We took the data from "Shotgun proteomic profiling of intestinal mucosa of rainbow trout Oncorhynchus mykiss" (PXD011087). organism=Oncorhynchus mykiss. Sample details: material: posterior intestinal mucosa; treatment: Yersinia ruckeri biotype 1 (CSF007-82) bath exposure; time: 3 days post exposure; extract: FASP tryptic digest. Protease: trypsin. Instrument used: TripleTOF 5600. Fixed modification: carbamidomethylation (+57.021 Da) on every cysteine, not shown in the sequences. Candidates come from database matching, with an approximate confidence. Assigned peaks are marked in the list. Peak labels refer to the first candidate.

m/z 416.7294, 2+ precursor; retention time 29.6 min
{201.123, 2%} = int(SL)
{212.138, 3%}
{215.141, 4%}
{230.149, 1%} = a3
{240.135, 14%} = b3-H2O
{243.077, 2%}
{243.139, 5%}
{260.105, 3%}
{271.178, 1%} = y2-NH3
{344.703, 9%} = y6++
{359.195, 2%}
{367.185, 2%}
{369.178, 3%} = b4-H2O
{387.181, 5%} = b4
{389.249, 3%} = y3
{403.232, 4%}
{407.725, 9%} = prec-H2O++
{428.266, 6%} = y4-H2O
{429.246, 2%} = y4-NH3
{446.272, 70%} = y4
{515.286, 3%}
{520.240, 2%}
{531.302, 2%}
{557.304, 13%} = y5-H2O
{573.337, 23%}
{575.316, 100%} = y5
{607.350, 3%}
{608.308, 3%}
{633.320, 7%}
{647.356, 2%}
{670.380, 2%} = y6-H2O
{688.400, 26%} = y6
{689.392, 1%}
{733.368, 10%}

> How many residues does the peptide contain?
Residues: 8.

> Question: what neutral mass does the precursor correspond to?
It is 831.444 Da, since (m/z − 1.00728) × 2 gives that value.

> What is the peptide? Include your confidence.
GSLEGTLR - 99%

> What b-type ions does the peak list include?
b4.

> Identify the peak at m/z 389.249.
m/z 389.249 corresponds to y3, i.e. the last 3 residues (TLR), charge 1+.

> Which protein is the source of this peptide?
Keratin, type I cytoskeletal 18 (krt18, O57607), residues 327 to 334 (other genes whose proteins hold it: 4).

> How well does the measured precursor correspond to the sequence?
From the calculated m/z, 416.7298, an error of -0.9 ppm follows.